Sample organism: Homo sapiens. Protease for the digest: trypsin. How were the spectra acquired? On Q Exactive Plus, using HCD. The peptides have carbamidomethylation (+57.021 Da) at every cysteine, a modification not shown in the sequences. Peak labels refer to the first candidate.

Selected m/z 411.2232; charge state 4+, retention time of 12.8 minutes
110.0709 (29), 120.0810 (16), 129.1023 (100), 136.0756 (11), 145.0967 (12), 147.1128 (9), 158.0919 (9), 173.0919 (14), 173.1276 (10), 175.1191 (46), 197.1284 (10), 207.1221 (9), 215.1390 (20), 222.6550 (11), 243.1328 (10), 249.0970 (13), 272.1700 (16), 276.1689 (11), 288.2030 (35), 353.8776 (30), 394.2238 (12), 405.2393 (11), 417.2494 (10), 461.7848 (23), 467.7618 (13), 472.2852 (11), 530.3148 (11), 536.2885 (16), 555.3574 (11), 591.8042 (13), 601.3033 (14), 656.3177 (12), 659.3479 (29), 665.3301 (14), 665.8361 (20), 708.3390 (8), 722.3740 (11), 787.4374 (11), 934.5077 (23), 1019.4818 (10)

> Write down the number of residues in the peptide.
13 residues in total.

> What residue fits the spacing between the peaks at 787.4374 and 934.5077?
Spacing 147.0703 -> phenylalanine (F), residue mass 147.0684.

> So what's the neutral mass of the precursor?
M = (m/z − 1.00728) × 4 = 1640.864 Da.

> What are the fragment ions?
175.1191: y1 +R
288.2030: y2 +L
417.2494: y3 +E
659.3479: y5 +NQ
787.4374: y6 +K
394.2238: y6(2+)
934.5077: y7 +F
467.7618: y7(2+)
536.2885: y8(2+) +H
665.3301: y10(2+) +EE
158.0919: y1-NH3
591.8042: y9-H2O(2+)
656.3177: y10-H2O(2+)
215.1390: int. LE-CO
243.1328: int. LE
276.1689: int. FK
110.0709: Imm-H
120.0810: Imm-F
665.8361: y10(2+)+i

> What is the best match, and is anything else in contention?
#1 AKLEEHFKNQELR 98%

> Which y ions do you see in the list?
y1, y2, y3, y5, y6, y7, y8 and y10.

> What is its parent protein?
Importin-5 (IPO5, O00410), residues 799 to 811.

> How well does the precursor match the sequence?
m/z calculated: 411.2231. Resulting error: +0.1 ppm.

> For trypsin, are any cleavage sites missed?
The enzyme failed to cut after K2 and K8, giving a count of 2.